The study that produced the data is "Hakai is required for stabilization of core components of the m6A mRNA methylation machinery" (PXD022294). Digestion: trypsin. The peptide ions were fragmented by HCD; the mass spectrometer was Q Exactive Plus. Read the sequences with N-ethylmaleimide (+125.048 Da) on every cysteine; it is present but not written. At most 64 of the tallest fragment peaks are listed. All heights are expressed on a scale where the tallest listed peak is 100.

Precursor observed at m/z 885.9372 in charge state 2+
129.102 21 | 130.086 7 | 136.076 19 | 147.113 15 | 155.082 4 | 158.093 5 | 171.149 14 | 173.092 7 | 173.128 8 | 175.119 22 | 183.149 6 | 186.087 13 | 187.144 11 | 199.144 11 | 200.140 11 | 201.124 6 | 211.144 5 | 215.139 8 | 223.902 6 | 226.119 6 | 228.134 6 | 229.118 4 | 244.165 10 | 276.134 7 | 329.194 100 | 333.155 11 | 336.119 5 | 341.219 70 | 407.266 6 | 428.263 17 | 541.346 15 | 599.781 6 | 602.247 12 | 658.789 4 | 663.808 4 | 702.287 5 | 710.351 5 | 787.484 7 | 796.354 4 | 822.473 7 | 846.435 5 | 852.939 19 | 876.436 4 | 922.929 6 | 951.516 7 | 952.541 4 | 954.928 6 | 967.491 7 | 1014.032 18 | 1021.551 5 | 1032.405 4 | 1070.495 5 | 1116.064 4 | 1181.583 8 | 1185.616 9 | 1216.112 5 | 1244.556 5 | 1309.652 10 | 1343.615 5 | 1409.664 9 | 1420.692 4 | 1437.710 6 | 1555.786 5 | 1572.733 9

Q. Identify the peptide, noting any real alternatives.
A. VVYGDTDSM[Oxidation]FVLVPGR
Assignment confidence: confident

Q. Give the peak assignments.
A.
Imm-Y 136.08
y_1-NH3 158.09
a_2 171.15
y_1 175.12
b_2 199.14
y_3 329.19
internal-YGD 336.12
y_4 428.26
y_5 541.35
y_7 787.48
y_9 1021.55
b_12 1343.62
y_13 1409.66
y_14 1572.73

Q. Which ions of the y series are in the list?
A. y1, y3, y4, y5, y7, y9, y13 and y14.

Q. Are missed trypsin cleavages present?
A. The peptide contains none.